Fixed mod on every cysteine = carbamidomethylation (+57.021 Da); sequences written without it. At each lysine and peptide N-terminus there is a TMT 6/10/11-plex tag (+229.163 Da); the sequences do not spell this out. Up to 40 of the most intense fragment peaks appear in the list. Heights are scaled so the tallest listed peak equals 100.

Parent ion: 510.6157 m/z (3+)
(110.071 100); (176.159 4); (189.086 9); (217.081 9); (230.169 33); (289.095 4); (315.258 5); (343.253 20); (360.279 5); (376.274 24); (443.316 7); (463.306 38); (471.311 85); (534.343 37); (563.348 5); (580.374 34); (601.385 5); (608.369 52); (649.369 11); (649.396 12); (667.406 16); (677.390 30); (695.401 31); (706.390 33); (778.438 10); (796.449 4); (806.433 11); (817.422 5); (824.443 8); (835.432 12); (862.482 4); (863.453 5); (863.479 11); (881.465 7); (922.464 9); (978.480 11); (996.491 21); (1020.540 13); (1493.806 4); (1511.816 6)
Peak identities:
  376.27 y1
  463.31 y2
  534.34 y3
  649.37 y4
  706.39 y5
  835.43 y6
  922.46 y7
  343.25 b1
  471.31 b2
  608.37 b3
  695.40 b4
  824.44 b5
  881.47 b6
  996.49 b7
  817.42 y6-18
  677.39 b4-18
  806.43 b5-18
  863.45 b6-18
  978.48 b7-18
  315.26 a1
  443.32 a2
  580.37 a3
  667.41 a4
  796.45 a5
  189.09 int. SE-28
  217.08 int. SE
  110.07 imm(H)
  230.17 cleaved tag
Peptide candidates:
  LQHSEGDASK (near certain)
Mods: only the fixed ones | Elemental formula: C59[13C]8H110N16[15N]2O22 | Theoretical neutral mass: 1528.8251 Da | Protein: Calponin-homology (CH) domain-containing protein (NEMVEDRAFT_v1g239614, A7RNL3) | Protein positions: 3271-3280 | Residues whose order the peaks leave open: none

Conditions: Species: Nematostella vectensis. Sample details: material: decellularized mesoglea (extracellular matrix). Peptides were produced with trypsin as the protease. What were the spectra measured on? Q Exactive.